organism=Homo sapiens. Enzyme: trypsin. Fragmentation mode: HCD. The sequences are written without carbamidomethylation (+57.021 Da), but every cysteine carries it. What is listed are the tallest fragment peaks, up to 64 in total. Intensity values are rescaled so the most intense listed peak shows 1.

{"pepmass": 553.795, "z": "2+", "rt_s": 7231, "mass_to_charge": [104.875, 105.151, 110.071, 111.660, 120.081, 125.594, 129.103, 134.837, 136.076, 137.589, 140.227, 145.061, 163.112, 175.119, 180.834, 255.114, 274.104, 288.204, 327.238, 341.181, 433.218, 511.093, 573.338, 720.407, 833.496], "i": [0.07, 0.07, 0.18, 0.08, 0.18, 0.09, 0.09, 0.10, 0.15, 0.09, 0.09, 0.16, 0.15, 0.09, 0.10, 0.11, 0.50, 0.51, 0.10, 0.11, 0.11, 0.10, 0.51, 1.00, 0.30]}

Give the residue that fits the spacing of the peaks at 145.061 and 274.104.
The interval measures 129.043 and matches glutamate (E), residue mass 129.043.

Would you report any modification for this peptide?
None.

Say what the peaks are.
{"120.081": "imm F", "145.061": "b2", "175.119": "y1", "274.104": "b3", "288.204": "y2", "573.338": "y5", "720.407": "y6", "833.496": "y7"}

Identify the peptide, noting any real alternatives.
SGEIFGIDLR
Confidence: confident, 99%
Other candidates: none

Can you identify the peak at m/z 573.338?
The annotation at m/z 573.338 is y5, which stands for the last 5 residues (GIDLR), charge 1+.

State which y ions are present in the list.
y1, y2, y5, y6 and y7.

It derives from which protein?
DDB1- and CUL4-associated factor 4-like protein 2 (DCAF4L2, Q8NA75), residues 245 to 254.

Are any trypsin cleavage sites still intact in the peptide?
None present.